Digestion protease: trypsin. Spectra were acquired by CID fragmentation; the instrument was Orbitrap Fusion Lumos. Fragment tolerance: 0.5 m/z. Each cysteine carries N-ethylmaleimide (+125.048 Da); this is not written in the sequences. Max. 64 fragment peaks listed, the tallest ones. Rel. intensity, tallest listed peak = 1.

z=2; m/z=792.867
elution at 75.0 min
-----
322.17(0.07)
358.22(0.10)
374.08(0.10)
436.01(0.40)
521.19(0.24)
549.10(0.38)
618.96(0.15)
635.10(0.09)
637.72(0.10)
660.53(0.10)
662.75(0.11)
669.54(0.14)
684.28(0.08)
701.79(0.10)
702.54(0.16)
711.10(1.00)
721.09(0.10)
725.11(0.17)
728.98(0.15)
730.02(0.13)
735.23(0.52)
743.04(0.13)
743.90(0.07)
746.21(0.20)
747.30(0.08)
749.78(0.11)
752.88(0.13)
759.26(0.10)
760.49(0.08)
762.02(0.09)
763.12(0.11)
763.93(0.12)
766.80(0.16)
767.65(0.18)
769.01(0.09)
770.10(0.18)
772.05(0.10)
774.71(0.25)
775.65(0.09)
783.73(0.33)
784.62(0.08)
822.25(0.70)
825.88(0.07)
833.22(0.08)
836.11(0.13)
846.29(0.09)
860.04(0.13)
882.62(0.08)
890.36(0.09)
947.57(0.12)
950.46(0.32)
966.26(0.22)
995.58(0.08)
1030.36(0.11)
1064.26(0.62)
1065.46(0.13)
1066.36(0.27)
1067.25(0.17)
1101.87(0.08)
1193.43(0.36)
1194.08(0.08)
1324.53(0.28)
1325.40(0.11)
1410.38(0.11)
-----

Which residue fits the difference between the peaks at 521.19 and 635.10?
The match is asparagine (N): gap 113.91, residue mass 114.04.

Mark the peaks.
{"322.17": "y2 +FR", "436.01": "y3 +N", "549.10": "y4 +I", "735.23": "y5 +W", "822.25": "y6 +S", "950.46": "y7 +Q", "1064.26": "y8 +N", "1193.43": "y9 +E", "1324.53": "y10 +M", "662.75": "y10++", "711.10": "y11++ +P", "521.19": "b4", "635.10": "b5 +N", "763.12": "b6 +Q", "1410.38": "b11", "374.08": "b3-H2O", "746.21": "b6-NH3", "833.22": "b7-NH3", "783.73": "precursor-H2O++", "747.30": "b6-NH3 isotope", "1325.40": "y10 isotope"}

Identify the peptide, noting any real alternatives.
YPMENQSWINFR, probability 99%

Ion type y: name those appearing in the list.
y2, y3, y4, y5, y6, y7, y8, y9, y10 and y11.